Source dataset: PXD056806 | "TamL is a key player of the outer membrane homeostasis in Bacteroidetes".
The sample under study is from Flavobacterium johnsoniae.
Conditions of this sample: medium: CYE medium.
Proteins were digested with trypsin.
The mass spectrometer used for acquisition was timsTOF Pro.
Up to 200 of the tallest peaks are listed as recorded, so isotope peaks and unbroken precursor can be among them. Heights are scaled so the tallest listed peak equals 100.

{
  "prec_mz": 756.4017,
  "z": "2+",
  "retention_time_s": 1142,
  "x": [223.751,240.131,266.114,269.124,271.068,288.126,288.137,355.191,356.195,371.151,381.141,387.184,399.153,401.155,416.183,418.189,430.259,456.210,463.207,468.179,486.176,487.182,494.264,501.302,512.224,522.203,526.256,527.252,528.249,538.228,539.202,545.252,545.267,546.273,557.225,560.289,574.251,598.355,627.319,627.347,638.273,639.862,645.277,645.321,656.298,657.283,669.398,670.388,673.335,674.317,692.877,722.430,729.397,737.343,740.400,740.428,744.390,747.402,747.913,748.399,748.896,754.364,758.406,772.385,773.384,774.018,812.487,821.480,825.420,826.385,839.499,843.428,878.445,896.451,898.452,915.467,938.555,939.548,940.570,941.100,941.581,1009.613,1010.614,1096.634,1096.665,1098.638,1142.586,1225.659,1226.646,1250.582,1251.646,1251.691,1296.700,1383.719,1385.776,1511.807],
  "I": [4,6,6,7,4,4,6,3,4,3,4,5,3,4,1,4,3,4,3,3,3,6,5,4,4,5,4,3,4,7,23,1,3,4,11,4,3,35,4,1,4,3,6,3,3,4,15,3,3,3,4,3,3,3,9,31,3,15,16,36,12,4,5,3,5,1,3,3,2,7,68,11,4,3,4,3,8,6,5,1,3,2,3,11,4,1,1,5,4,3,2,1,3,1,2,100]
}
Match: QSAESAVVAAPEKPK - 90%
Modified residues: none | Chemical formula: C65H110N18O23 | Mass error: -6.8 ppm | Backbone bonds with an ion: 10 of 14 | Protein's organism: Flavobacterium johnsoniae | Neutral mass: 1510.789 Da
Identified fragments: 269.124 (b3-H2O) | 387.184 (int. ESAV) | 399.153 (b4-NH3) | 416.183 (b4) | 486.176 (b5-NH3) | 501.302 (y4) | 557.225 (b6-NH3) | 574.251 (b6) | 598.355 (y5) | 639.862 (y13-H2O++) | 656.298 (b7-NH3) | 669.398 (y6) | 722.430 (y7-H2O) | 740.428 (y7) | 744.390 (a8) | 747.402 (prec-H2O++) | 754.364 (b8-H2O) | 772.385 (b8) | 821.480 (y8-H2O) | 825.420 (b9-H2O) | 826.385 (b9-NH3) | 839.499 (y8) | 843.428 (b9) | 896.451 (b10-H2O) | 938.555 (y9) | 1009.613 (y10) | 1010.614 (y10 iso1) | 1096.634 (y11) | 1225.659 (y12) | 1251.646 (b13-NH3) | 1296.700 (y13) | 1511.807 (prec)